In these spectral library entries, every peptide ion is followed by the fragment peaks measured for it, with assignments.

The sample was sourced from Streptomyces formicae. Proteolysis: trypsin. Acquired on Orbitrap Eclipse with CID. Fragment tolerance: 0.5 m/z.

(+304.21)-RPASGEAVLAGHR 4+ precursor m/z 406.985
1. 220.53 10%
2. 275.80 9%
3. 277.22 24% y_5++
4. 280.10 5%
5. 321.68 14%
6. 332.12 5%
7. 335.62 63%
8. 336.04 7%
9. 369.18 34% y_3+
10. 370.16 7% y_3+ iso1
11. 371.21 20%
12. 379.67 16%
13. 380.61 10%
14. 385.15 31%
15. 386.20 5%
16. 388.22 29%
17. 389.06 23%
18. 390.74 4%
19. 397.71 12%
20. 398.27 7%
21. 401.22 5%
22. 401.54 10%
23. 427.21 8% y_8++
24. 440.22 34% y_4+
25. 441.31 6% y_4+ iso1
26. 445.20 19%
27. 450.18 4%
28. 451.29 53%
29. 487.21 47% b_7++
30. 487.75 21%
31. 523.24 8%
32. 536.35 6% y_5-NH3+
33. 536.81 100% b_8++
34. 537.35 39%
35. 550.35 28%
36. 553.33 15% y_5+
37. 554.33 5% y_5+ iso1
38. 593.34 43% b_9++
39. 593.89 17%
40. 670.30 15%
Confidence: high, 99%

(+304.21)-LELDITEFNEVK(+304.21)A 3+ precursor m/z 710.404
1. 388.26 13% b_4++
2. 451.26 7%
3. 521.38 5%
4. 522.37 79% y_2+
5. 523.35 9% y_2+ iso1
6. 532.33 12%
7. 550.72 25% b_7-H2O++
8. 551.36 7%
9. 559.70 11% b_7++
10. 564.96 7%
11. 621.43 34% y_3+
12. 622.22 6%
13. 633.36 17% b_8++
14. 633.86 6%
15. 660.91 8%
16. 661.45 35%
17. 670.05 60%
18. 675.13 63%
19. 680.66 87%
20. 681.03 100%
21. 681.69 8%
22. 684.17 8%
23. 690.30 7% b_9++
24. 692.46 12%
25. 698.84 8%
26. 746.22 12%
27. 750.42 6% y_4+
28. 754.85 77% b_10++
29. 755.41 38%
30. 775.45 8% b_4+
31. 796.02 9%
32. 804.43 50% b_11++
33. 804.94 39%
34. 864.53 8% y_5+
35. 882.86 6%
36. 888.52 18% b_5+
37. 989.54 6% b_6+
38. 1118.58 17% b_7+
39. 1119.62 7% b_7+ iso1
40. 1265.64 9% b_8+
Confidence: high, 99%

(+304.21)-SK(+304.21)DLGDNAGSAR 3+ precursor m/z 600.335
1. 470.29 47% b_3++ or y_11+++
2. 470.79 11%
3. 526.79 7%
4. 565.33 8%
5. 568.36 6%
6. 574.13 8%
7. 575.33 33% y_6+
8. 576.31 8% y_6+ iso1
9. 579.11 13%
10. 579.59 5%
11. 582.15 11%
12. 582.74 15%
13. 591.28 9%
14. 594.22 4%
15. 594.62 9% p-H2O+++
16. 612.85 32% b_6++
17. 613.43 8%
18. 618.70 5%
19. 669.94 5% b_7++
20. 705.41 6% b_8++
21. 747.27 4% y_8+
22. 777.29 5%
23. 785.41 9%
24. 785.92 5%
25. 812.79 4%
26. 813.46 10%
27. 813.89 7%
28. 819.41 7%
29. 819.91 20%
30. 820.38 16%
31. 820.89 21%
32. 821.41 21%
33. 821.92 65%
34. 822.41 100%
35. 823.00 69%
36. 835.87 5%
37. 836.41 9%
38. 837.08 5%
39. 860.41 25% y_9+
40. 861.41 7% y_9+ iso1
Confidence: high, 99%

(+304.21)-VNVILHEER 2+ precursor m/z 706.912
1. 304.12 13% y_2+
2. 404.29 24% b_1+
3. 418.19 15%
4. 451.21 15%
5. 518.26 12% b_2+
6. 555.19 10%
7. 617.35 15% b_3+
8. 619.76 14%
9. 652.76 24%
10. 667.97 12%
11. 671.62 11%
12. 676.88 18%
13. 680.95 9%
14. 683.36 17% y_5+
15. 688.89 15%
16. 689.29 15%
17. 697.82 52% p-H2O++
18. 698.33 50%
19. 730.49 16% b_4+
20. 796.42 13% y_6+
21. 843.50 28% b_5+
22. 866.54 11%
23. 867.54 12%
24. 962.54 14% b_6-H2O+
25. 980.67 11% b_6+
26. 995.56 11%
27. 1009.55 48% y_8+
28. 1108.58 10%
29. 1109.59 40% b_7+
30. 1183.60 19%
31. 1238.60 29% b_8+
32. 1251.69 20%
33. 1252.62 66%
34. 1253.41 15%
35. 1253.74 15%
36. 1254.66 16%
37. 1255.68 50%
38. 1256.64 88%
39. 1257.69 100%
40. 1258.66 42%
Confidence: high, 99%

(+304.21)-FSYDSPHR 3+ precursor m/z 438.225
1. 248.56 9% y_4++
2. 294.13 8% y_2-H2O+
3. 403.64 100%
4. 408.28 11%
5. 409.23 29% y_3+
6. 410.15 16%
7. 412.40 32%
8. 412.89 8%
9. 413.48 19%
10. 420.17 9%
11. 424.20 8% a_1+
12. 426.16 9%
13. 426.53 20%
14. 427.18 11%
15. 429.21 20%
16. 429.76 30%
17. 432.15 23%
18. 432.64 70% p-H2O+++
19. 451.35 18%
20. 452.36 14%
21. 496.15 20% y_4+
22. 521.29 10% b_2-H2O+
23. 522.35 12%
24. 535.46 13%
25. 535.91 18%
26. 536.66 8%
27. 539.27 26% b_2+
28. 540.40 15%
29. 541.34 7%
30. 550.87 21%
31. 553.22 8%
32. 579.26 8%
33. 583.39 17%
34. 595.24 7%
35. 611.18 13% y_5+
36. 612.23 10%
37. 613.33 8%
38. 703.41 10%
39. 817.37 12% b_4+
40. 818.36 8% b_4+ iso1
Confidence: high, 99%

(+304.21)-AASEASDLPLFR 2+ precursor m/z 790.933
1. 348.30 2% a_1+
2. 376.21 12% b_1+
3. 447.26 5% b_2+
4. 515.39 3%
5. 532.34 9% y_4+
6. 534.40 4% b_3+
7. 627.41 2% y_5-H2O+
8. 628.37 2% y_5-NH3+
9. 645.42 100% y_5+
10. 646.38 8%
11. 663.20 5%
12. 663.51 5% b_4+
13. 734.28 3% b_5+
14. 734.64 2%
15. 781.88 8% p-H2O++
16. 821.54 3% b_6+
17. 847.46 2% y_7+
18. 918.48 15% y_8+
19. 936.47 96% b_7+
20. 937.45 8% b_7+ iso1
21. 1047.39 2%
22. 1049.54 17% b_8+
23. 1134.58 9% y_10+
24. 1135.42 2% y_10+ iso1
25. 1205.65 19% y_11+
26. 1206.42 2%
27. 1259.57 3% b_10+
28. 1276.54 3%
29. 1351.66 6%
30. 1406.53 2%
31. 1419.67 8%
32. 1420.70 25%
33. 1421.67 9%
34. 1422.62 8%
35. 1423.72 17%
36. 1424.70 11%
37. 1425.73 17%
38. 1426.71 15%
39. 1427.70 2%
40. 1449.68 2%
Confidence: high, 99%